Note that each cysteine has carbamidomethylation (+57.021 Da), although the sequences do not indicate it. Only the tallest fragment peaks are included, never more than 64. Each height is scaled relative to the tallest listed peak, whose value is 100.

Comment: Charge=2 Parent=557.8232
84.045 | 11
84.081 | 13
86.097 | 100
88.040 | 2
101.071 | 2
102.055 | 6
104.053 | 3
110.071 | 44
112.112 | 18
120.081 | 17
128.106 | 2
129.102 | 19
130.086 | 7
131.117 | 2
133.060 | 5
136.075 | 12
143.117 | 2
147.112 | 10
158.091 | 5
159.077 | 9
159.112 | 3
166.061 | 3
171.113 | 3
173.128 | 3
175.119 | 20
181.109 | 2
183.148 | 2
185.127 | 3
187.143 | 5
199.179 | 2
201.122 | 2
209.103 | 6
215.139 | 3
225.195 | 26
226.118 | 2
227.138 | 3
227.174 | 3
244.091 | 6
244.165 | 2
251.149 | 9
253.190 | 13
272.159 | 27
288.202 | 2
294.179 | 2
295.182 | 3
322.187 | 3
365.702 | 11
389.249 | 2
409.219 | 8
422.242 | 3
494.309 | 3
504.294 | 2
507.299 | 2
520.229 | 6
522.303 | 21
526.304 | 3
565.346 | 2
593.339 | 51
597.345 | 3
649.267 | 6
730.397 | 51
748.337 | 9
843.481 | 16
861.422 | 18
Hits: {"TGLLHALSFR": 0.99}
Chemical formula: C51H83N15O13 | Matched intensity: 65% | Protein: Rho GTPase-activating protein 23 (Arhgap23, Q69ZH9) | Residues: 428-437 | Observed mass: 1113.632 Da
Assigned peaks:
- 86.10: immonium L/I
- 593.34: b6
- 730.40: y6
- 110.07: immonium H
- 272.16: b3
- 522.30: b5
- 175.12: y1
- 120.08: immonium F
- 843.48: y7
- 365.70: y6++
- 159.08: b2
- 251.15: int. LH
- 409.22: y3
- 209.10: int. HA
- 158.09: y1-NH3
- 173.13: int. LS-CO
- 322.19: y2
- 171.11: int. GL
- 494.31: a5
- 422.24: y7++
- 185.13: int. AL
- 227.17: int. LL
- 201.12: int. LS
- 143.12: int. GL-CO
- 199.18: int. LL-CO
- 504.29: b5-H2O
- 507.30: y9++
- 565.35: a6
- 244.17: a3
- 181.11: int. HA-CO

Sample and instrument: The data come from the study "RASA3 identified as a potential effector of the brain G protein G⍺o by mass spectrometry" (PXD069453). Species of origin: Mus musculus. Experimental condition: material: whole brain lysate immunoprecipitate; treatment: anti-Gαo IP, GDP; dose: 100 µM nucleotide; extract: gel plug in-gel tryptic digest. Enzyme used for proteolysis: trypsin. The measurements were made on Q Exactive Plus.